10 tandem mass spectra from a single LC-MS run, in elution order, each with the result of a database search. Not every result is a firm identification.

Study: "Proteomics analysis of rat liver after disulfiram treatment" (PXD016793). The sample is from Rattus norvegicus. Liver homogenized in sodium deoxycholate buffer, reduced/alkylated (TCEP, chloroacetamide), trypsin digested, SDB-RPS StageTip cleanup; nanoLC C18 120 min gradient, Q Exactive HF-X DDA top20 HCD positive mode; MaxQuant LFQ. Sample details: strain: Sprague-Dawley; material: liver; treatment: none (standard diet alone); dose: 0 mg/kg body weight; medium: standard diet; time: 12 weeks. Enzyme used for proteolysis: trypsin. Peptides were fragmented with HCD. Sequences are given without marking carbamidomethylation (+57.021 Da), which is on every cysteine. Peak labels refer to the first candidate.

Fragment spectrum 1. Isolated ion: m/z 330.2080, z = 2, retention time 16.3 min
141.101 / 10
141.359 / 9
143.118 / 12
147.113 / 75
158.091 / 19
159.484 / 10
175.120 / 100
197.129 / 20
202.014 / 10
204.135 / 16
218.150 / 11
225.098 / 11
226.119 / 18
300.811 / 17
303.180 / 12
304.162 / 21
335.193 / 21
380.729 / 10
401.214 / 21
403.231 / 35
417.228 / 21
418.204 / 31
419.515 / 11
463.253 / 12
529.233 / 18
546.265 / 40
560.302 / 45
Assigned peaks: nothing assigned
First choice: no reliable match

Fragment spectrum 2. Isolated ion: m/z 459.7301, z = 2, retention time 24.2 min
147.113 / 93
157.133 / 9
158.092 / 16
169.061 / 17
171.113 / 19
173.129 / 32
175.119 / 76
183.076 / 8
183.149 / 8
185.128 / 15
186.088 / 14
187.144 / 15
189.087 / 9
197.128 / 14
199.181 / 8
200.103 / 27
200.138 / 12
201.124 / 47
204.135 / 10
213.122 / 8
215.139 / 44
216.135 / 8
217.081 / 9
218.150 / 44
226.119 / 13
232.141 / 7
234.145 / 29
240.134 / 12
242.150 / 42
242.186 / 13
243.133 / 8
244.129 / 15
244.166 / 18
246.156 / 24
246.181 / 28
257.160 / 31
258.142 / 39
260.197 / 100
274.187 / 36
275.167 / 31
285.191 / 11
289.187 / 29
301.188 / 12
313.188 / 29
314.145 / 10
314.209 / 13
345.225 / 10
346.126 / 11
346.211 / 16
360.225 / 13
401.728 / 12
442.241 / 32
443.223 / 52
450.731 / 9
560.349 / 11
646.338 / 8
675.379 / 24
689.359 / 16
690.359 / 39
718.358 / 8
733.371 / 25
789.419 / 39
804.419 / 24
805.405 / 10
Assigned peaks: 147.113 is y1 +K, 275.167 is y2 +Q, 646.338 is y5 +EEI, 733.371 is y6 +S, 186.088 is b2 +GQ, 257.160 is y2-H2O, 258.142 is y2-NH3, 169.061 is b2-NH3, 158.092 is a2
First choice: GQSEEIQK, tentative

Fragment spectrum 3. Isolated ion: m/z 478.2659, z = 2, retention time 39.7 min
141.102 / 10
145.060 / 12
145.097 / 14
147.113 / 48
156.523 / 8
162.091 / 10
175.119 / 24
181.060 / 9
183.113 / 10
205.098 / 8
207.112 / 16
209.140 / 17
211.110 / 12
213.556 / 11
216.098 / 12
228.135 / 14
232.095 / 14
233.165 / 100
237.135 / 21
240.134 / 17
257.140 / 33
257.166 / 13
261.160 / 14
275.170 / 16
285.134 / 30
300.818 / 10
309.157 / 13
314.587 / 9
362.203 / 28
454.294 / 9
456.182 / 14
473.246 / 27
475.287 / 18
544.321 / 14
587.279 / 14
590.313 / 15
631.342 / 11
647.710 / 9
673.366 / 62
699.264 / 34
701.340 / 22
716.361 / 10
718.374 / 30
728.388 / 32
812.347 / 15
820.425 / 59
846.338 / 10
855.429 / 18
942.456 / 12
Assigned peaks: 147.113 is y1 +K, 275.170 is y2 +Q, 631.342 is y5 +ELN, 728.388 is y6 +P, 228.135 is b2 +IN, 211.110 is b2-NH3
First choice: INPELNQK, tentative

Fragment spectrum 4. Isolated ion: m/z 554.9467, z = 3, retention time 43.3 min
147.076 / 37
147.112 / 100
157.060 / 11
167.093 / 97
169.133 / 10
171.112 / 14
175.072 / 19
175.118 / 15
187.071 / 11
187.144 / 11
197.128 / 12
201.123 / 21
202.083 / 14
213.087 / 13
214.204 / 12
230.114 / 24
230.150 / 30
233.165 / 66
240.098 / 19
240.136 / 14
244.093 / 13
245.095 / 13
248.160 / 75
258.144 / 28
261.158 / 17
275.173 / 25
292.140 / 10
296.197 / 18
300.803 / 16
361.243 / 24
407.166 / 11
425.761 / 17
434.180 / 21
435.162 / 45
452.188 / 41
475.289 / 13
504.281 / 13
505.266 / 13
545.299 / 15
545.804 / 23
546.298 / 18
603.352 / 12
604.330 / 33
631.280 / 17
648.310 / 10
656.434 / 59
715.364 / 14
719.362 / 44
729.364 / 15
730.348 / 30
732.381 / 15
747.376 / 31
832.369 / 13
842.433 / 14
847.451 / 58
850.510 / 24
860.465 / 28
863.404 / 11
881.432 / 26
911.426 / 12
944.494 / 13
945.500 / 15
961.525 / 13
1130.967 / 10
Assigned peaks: 147.112 is y1 +K, 275.173 is y2 +Q, 475.289 is y4 +SL, 604.330 is y5 +E, 732.381 is y6 +Q, 945.500 is y8 +NV, 175.072 is b2 +SS, 832.369 is b8, 258.144 is y2-NH3, 715.364 is y6-NH3, 157.060 is b2-H2O, 244.093 is b3-H2O, 147.076 is a2
First choice: SSSNVDKNVQESLQK, good
Mods: none
Matched intensity: 22%
Backbone bonds with an ion: 8 of 14
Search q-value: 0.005
Organism: Rattus norvegicus
Residues whose order the peaks leave open: S3-K7, S12-L13

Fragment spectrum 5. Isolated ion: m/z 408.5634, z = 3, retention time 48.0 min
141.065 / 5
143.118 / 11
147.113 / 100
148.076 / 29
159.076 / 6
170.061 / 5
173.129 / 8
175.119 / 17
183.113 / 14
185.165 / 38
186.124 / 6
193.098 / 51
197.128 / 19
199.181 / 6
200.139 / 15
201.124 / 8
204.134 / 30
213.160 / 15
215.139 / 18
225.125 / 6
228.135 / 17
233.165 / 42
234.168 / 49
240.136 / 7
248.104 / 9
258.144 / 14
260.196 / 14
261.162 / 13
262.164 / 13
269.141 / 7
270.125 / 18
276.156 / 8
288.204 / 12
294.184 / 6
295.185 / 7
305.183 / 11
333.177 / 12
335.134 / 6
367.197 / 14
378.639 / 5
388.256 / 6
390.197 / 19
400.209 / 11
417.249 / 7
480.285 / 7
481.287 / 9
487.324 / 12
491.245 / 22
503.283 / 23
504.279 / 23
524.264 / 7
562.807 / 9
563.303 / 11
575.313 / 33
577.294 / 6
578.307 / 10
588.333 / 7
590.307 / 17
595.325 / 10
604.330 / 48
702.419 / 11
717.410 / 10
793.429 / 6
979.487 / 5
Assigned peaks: nothing assigned
First choice: no reliable match

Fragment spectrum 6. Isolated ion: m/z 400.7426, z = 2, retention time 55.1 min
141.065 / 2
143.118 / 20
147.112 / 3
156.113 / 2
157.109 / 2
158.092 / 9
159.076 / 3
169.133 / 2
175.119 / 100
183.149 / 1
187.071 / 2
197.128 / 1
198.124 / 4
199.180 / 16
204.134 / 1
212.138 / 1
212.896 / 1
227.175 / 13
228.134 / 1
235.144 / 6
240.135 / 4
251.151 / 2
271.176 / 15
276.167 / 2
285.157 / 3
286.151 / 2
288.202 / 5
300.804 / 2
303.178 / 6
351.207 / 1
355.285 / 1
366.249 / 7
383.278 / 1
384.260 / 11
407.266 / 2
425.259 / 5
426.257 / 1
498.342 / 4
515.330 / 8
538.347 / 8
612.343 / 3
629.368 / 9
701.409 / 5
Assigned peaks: nothing assigned
First choice: no reliable match

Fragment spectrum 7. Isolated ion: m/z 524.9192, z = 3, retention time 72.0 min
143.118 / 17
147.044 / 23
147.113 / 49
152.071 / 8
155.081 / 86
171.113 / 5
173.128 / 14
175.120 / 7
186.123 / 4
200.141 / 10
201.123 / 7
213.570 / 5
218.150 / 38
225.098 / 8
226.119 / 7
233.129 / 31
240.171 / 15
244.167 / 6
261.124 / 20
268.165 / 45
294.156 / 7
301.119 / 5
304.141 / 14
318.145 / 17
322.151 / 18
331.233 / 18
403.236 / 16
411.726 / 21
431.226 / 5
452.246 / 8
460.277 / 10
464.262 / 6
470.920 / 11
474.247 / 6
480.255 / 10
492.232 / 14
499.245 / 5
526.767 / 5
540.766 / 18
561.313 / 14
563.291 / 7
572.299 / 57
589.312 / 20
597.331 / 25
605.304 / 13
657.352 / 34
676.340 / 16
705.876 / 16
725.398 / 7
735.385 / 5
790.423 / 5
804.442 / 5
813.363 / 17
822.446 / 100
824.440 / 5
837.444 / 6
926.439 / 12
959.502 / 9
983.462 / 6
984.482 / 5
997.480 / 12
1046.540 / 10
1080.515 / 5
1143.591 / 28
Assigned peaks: nothing assigned
First choice: unassigned

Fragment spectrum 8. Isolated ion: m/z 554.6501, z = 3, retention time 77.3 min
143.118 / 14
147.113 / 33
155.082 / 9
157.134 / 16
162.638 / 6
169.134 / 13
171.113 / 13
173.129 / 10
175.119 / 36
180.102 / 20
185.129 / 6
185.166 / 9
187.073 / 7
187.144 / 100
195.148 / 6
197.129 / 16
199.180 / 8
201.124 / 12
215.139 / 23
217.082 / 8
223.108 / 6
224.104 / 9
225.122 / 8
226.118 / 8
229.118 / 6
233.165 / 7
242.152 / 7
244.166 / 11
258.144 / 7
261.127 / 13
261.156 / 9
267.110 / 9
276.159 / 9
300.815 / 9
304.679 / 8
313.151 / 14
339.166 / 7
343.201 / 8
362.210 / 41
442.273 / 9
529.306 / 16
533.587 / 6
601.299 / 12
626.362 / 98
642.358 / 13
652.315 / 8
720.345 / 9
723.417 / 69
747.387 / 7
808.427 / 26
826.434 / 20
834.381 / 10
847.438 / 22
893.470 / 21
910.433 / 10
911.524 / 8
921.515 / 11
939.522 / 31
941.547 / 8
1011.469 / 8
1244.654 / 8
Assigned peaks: 175.119 is y1 +R, 529.306 is y5, 626.362 is y6 +P, 723.417 is y7 +P, 362.210 is y7²⁺, 642.358 is b7, 826.434 is b9 +PS, 939.522 is b10 +L, 304.679 is y6-H2O²⁺, 808.427 is b9-H2O, 921.515 is b10-H2O, 911.524 is a10
First choice: KGQGLTGPSLPPGTPVR, good
Mods: none
Matched intensity: 38%
Backbone bonds with an ion: 6 of 16
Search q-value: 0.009
Organism: Rattus norvegicus
Residues whose order the peaks leave open: K1-G7, P8-S9, G13-V16

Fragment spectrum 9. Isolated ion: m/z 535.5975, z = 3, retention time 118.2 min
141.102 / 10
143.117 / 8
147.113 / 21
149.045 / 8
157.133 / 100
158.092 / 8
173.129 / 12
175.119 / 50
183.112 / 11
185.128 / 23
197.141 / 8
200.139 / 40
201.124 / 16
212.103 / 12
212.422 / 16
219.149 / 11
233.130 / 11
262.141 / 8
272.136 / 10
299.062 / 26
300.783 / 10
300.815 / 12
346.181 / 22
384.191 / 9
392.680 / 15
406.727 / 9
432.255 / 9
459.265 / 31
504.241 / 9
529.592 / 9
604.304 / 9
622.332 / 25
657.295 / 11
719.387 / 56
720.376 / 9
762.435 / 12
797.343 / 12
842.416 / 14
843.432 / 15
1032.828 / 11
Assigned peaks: nothing assigned
First choice: unknown

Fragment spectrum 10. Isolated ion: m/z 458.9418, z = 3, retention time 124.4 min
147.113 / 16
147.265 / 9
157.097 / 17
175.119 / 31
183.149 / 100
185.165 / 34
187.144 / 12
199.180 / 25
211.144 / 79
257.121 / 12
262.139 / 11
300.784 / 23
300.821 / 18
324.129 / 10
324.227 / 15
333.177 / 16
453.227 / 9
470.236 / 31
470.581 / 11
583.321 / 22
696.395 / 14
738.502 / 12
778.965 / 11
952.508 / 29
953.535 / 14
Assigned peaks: nothing assigned
First choice: unassigned